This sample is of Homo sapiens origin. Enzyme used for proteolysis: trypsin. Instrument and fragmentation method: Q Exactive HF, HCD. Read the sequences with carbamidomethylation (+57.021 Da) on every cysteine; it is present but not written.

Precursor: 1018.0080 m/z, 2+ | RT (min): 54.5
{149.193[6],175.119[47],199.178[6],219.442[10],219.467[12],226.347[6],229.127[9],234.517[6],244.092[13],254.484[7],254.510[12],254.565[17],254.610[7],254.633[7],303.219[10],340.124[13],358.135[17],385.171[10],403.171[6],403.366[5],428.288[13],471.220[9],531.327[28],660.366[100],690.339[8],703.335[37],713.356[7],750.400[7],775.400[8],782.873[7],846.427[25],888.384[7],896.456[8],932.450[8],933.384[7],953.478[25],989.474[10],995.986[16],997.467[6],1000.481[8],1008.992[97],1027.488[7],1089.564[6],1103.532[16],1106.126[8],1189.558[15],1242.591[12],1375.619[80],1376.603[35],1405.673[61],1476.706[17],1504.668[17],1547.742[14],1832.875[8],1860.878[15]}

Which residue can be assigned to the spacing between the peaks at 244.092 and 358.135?
The separation is 114.043, consistent with asparagine (N) at residue mass 114.043.

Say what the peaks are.
y1: 175.12
y5: 531.33
y6: 660.37
y7: 775.40
y8: 846.43
y10: 1103.53
y16(2+): 896.46
y17(2+): 953.48
b2: 244.09
b3: 358.14
b4: 471.22
b8: 932.45
b10: 1189.56
b12: 1375.62
b13: 1504.67
b17: 1860.88
y2-NH3: 229.13
y12-NH3: 1405.67
y12-NH3(2+): 703.34
y13-NH3: 1476.71
y14-NH3: 1547.74
b3-H2O: 340.12
b11-H2O: 1242.59
a17: 1832.88
prec-H2O(2+): 1008.99

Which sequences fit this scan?
ENNLAAYRQEADEATLAR (confidence 90%)

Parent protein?
Glial fibrillary acidic protein (GFAP, P14136), residues 166 to 183.

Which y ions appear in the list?
y1, y5, y6, y7, y8, y10, y16 and y17.